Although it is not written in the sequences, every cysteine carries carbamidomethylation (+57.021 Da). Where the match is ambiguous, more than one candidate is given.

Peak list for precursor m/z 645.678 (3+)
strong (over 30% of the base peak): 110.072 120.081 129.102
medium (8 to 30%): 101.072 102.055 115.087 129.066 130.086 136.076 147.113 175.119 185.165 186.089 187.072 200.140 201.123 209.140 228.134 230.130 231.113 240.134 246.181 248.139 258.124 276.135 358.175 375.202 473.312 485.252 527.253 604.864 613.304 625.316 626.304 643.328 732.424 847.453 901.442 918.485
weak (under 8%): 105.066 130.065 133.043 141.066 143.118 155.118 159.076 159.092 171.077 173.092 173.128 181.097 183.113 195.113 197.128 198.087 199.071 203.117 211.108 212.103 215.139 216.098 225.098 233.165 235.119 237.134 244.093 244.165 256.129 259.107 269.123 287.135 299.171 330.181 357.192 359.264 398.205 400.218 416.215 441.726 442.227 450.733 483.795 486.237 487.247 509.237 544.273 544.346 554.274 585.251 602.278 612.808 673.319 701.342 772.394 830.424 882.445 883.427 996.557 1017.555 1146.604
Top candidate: QFVQSAKEVAN(+0.98)STANLVK (prob. 99%)
PTMs: deamidation on N11
Molecular formula: C84H139N23O29
Bond coverage: 10 of 17
From protein: Talin-1 (TLN1, Q9Y490)
Location: 1524-1541
Organism: Homo sapiens
Residues whose order the peaks leave open: Q1-F2, Q4-K7, E8-A10, S12-T13
Annotation:
* 147.113 = y1
* 246.181 = y2
* 359.264 = y3
* 473.312 = y4
* 544.346 = y5
* 732.424 = y7
* 847.453 = y8
* 1146.604 = y11
* 276.135 = b2
* 375.202 = b3
* 129.102 = y1-H2O
* 130.086 = y1-NH3
* 830.424 = y8-NH3
* 258.124 = b2-H2O
* 259.107 = b2-NH3
* 357.192 = b3-H2O
* 358.175 = b3-NH3
* 485.252 = b4-H2O
* 486.237 = b4-NH3
* 643.328 = b6-H2O
* 772.394 = b7-NH3
* 901.442 = b8-NH3
* 450.733 = b8-H2O(2+)
* 101.072 = a1
* 248.139 = a2
* 269.123 = internal-QSA-H2O
* 287.135 = internal-QSA
* 299.171 = internal-ANL
* 400.218 = internal-TANL
* 416.215 = internal-SAKE
* 102.055 = E immonium
* 120.081 = F immonium

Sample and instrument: Biological source: Homo sapiens. Proteolytic enzyme: trypsin. Tandem mass spectra were obtained by HCD.